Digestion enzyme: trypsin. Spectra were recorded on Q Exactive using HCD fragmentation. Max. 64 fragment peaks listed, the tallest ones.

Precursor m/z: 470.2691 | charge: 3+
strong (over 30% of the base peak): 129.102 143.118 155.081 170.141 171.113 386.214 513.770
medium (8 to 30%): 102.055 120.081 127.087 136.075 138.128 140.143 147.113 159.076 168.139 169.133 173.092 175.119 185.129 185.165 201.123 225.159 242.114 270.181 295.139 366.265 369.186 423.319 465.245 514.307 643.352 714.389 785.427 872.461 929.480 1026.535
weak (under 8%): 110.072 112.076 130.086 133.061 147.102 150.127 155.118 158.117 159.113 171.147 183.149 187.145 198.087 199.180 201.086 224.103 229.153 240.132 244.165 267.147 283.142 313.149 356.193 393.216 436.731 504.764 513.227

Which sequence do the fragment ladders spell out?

Converting the precursor at m/z 470.2691 (3+) to neutral mass gives 1407.785 Da.

Beginning at water plus a proton (19.018), read the y ions from the C-terminus:
y1 175.119: +156.101 = R
y3 386.214: +211.095 = a gap, perhaps N + P
y4 514.307: +128.093 = K
y5 643.352: +129.045 = E
y6 714.389: +71.037 = A
y7 785.427: +71.038 = A
y8 872.461: +87.034 = S
y9 929.480: +57.019 = G
y10 1026.535: +97.055 = P
The gap from the last y ion to the whole peptide (MH+) is 382.26, which corresponds to an unread stretch

b ions: N-terminus first, starting mass one proton (1.007):
b2 171.113: +170.106 = a gap, perhaps A + V, or G + L/I
b3 270.181: +99.068 = V

Between the cleavages of b 270.181 and y 1026.535, by the precursor mass: 113.08 = L/I

Putting the steps together: <gap 170.106>VLPGSAAEK<gap 211.095>R. This is not a full sequence. L stands for leucine or isoleucine, which have the same mass.

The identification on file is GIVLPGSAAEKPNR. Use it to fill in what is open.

170.106: GI, 170.106 by calculation
211.095: PN, 211.096 by calculation
The whole peptide comes to 1407.783 Da, against 1407.785 measured.

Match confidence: 99%
What each peak is: {"175.119": "y1", "386.214": "y3", "514.307": "y4", "643.352": "y5", "714.389": "y6", "785.427": "y7", "393.216": "y7(2+)", "872.461": "y8", "436.731": "y8(2+)", "929.480": "y9", "465.245": "y9(2+)", "1026.535": "y10", "513.770": "y10(2+)", "171.113": "b2", "270.181": "b3", "369.186": "y3-17", "504.764": "y10-18(2+)", "143.118": "a2", "127.087": "int. PG-28", "155.081": "int. PG", "159.076": "int. SA", "173.092": "int. AE-28", "201.086": "int. AE", "224.103": "int. PGS-18", "242.114": "int. PGS", "313.149": "int. PGSA", "513.227": "int. PGSAAE", "102.055": "immonium E"}